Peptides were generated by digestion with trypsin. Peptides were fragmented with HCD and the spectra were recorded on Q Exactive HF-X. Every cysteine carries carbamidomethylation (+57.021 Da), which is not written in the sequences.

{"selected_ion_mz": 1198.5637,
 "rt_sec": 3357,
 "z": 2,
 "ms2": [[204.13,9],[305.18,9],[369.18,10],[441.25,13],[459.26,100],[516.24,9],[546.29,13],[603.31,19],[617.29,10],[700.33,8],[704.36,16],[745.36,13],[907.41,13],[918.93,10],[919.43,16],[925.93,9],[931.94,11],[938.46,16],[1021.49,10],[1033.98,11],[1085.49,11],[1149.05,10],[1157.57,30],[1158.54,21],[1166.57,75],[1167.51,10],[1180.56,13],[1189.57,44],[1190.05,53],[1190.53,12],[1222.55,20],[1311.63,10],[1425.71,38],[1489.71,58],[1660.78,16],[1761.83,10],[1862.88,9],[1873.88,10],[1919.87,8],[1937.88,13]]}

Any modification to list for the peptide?
Yes, the peptide bears oxidation on M14.

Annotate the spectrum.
{"204.13": "y2+", "305.18": "y3+", "459.26": "y5+", "546.29": "y6+", "603.31": "y7+", "704.36": "y8+", "938.46": "y10+", "1085.49": "y11+", "1222.55": "y12+", "1489.71": "y15+", "745.36": "y15++", "1660.78": "y17+", "1761.83": "y18+", "1862.88": "y19+", "931.94": "y19++", "1033.98": "y21++", "907.41": "b9+", "1311.63": "b13+", "925.93": "b18++", "1937.88": "b19+", "441.25": "y5-H2O+", "1021.49": "y11-CH4SO+", "1425.71": "y15-CH4SO+", "369.18": "b4-H2O+", "516.24": "b5-H2O+", "617.29": "b6-H2O+", "1873.88": "b19-CH4SO+", "1919.87": "b19-H2O+", "1166.57": "precursor-CH4SO++", "1189.57": "precursor-H2O++", "1190.05": "precursor-NH3++"}

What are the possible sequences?
ESLGFTTGNPGLHM[+15.9949]SFTGSPGTGK - very strong

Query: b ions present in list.
b9, b13, b18 and b19.

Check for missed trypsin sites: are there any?
No site was missed.

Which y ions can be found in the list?
y2, y3, y5, y6, y7, y8, y10, y11, y12, y15, y17, y18, y19 and y21.

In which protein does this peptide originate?
CbbX (cbbX, D1J7C8), residues 64 to 87.